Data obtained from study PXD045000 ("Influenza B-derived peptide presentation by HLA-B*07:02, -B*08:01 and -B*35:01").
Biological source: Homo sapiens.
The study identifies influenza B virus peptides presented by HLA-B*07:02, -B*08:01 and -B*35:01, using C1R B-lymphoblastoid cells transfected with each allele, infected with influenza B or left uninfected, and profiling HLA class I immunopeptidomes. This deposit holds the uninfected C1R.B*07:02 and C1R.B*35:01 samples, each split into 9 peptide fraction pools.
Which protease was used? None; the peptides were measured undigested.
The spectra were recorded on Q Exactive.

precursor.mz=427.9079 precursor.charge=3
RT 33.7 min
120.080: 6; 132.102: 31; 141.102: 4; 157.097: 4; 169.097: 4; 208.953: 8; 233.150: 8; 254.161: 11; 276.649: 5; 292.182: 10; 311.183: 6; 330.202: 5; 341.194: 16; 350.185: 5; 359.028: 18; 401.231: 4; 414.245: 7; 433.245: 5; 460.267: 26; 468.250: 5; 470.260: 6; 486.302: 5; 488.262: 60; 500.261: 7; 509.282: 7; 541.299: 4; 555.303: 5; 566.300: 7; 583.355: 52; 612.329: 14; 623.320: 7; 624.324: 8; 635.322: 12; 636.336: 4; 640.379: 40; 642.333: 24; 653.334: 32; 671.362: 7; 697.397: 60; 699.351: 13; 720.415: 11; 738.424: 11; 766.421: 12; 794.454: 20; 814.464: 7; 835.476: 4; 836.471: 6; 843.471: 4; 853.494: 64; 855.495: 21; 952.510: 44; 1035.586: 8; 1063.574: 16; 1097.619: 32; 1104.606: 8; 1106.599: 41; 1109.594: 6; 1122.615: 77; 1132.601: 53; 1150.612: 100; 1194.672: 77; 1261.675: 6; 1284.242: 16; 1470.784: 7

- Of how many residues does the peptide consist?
  Number of residues: 12.

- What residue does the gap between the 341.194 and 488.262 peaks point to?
  gap=147.068; residue=phenylalanine (F); residue mass=147.068

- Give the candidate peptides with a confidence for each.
  SPRFPGGPRPTL - firm, 99%

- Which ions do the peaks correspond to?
  120.08	immonium F
132.10	y1
157.10	a2
233.15	y2
254.16	internal PR
292.18	y5^2+
311.18	internal GPR
330.20	y3
341.19	b3
350.19	b7^2+
401.23	internal PRF
460.27	a4
468.25	b9-NH3^2+
486.30	y4
488.26	b4
555.30	internal PRFPG
583.36	y5
612.33	internal PRFPGG
624.32	b6-H2O
640.38	y6
642.33	b6
671.36	a7
697.40	y7
699.35	b7
794.45	y8
952.51	b9
1097.62	y10
1122.62	a11
1132.60	b11-H2O
1150.61	b11
1194.67	y11

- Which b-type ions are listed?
  b3, b4, b6, b7, b9 and b11.

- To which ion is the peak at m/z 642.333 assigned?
  What appears at m/z 642.333 is b6, namely the first 6 residues (SPRFPG), charge 1+.

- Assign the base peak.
  m/z 1150.612 is assigned as b11, that is, the first 11 residues (SPRFPGGPRPT), charge 1+.